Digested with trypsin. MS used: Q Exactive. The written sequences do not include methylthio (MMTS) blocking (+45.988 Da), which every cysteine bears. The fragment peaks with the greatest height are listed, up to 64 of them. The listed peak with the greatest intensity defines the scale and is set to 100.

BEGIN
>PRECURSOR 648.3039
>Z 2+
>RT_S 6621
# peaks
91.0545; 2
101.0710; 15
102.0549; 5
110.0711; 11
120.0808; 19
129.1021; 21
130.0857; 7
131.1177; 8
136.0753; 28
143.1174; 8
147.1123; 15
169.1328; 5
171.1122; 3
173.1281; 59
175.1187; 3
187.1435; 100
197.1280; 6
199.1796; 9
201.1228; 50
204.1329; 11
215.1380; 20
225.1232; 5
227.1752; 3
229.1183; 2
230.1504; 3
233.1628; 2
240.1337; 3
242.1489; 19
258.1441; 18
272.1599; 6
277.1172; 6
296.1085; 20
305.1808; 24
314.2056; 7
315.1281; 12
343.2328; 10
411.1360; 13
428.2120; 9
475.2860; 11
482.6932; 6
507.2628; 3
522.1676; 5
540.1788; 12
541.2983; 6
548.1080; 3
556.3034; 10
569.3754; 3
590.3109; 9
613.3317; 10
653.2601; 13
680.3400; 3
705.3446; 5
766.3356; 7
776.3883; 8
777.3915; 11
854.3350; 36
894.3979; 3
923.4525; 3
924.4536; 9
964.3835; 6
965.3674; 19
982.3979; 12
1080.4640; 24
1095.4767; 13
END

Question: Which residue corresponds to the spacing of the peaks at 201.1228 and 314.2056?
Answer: The residue mass of leucine or isoleucine (L/I) is 113.0841, which matches the gap of 113.0828.

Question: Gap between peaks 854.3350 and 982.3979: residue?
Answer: The peaks are 128.0629 apart, matching glutamine (Q) with residue mass 128.0586.

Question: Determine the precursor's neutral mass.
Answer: 1294.593 Da [(m/z − 1.00728) × 2].

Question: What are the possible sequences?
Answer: SLLQCDDGITGK [99%]

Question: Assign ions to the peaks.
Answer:
  147.1123 y1 +K
  204.1329 y2 +G
  305.1808 y3 +T
  475.2860 y5 +GI
  590.3109 y6 +D
  705.3446 y7 +D
  854.3350 y8 +C
  982.3979 y9 +Q
  1095.4767 y10 +L
  201.1228 b2 +SL
  314.2056 b3 +L
  129.1021 y1-H2O
  130.0857 y1-NH3
  964.3835 y9-H2O
  965.3674 y9-NH3
  482.6932 y9-H2O^2
  173.1281 a2
  272.1599 GIT internal
  101.0710 Q immonium

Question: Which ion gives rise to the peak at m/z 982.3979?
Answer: The ion at m/z 982.3979 is y9, corresponding to the last 9 residues (QCDDGITGK), charge 1+.